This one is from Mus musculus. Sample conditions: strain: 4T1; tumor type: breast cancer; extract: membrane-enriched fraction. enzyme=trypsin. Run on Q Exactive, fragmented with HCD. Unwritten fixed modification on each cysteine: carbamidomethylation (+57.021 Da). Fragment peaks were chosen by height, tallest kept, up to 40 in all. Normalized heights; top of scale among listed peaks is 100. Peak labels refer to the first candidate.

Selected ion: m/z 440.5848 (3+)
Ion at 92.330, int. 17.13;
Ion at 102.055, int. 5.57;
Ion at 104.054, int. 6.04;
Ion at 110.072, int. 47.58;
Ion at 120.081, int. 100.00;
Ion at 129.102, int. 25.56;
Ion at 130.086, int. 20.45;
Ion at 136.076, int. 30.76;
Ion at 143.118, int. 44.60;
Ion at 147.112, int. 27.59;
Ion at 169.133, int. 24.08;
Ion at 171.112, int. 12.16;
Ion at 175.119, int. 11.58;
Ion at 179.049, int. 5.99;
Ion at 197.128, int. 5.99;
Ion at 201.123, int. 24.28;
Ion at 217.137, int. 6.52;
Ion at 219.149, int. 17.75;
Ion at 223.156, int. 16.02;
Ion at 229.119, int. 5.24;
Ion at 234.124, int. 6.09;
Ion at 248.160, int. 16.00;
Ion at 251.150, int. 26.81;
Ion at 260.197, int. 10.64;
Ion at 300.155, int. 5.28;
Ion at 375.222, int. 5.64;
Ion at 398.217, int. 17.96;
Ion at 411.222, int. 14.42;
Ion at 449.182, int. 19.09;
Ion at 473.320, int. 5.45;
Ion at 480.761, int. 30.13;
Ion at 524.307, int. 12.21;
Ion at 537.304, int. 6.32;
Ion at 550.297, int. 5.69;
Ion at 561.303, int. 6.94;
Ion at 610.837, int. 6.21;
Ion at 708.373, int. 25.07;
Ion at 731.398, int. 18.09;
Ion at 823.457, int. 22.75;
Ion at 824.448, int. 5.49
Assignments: 120.081: imm. F, 110.072: imm. H, 136.076: imm. Y, 480.761: y8^2, 147.112: y1, 251.150: LH internal, 129.102: y1-H2O, 201.123: DI-CO internal, 823.457: y7, 130.086: y1-NH3, 398.217: FLH internal, 219.149: a2, 223.156: LH-CO internal, 248.160: y2, 411.222: y3, 524.307: y4, 537.304: y9^2, 610.837: y10^2, 300.155: LAD internal, 229.119: DI internal
Suggested sequence: VFLHLADIYTK
Assignment confidence: high
PTMs: none | Chemical formula: C64H98N14O16 | Precursor mass error: +3.1 ppm | Backbone bonds with an ion: 8 of 10 | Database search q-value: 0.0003 | Organism: Mus musculus | Observed mass: 1318.733 Da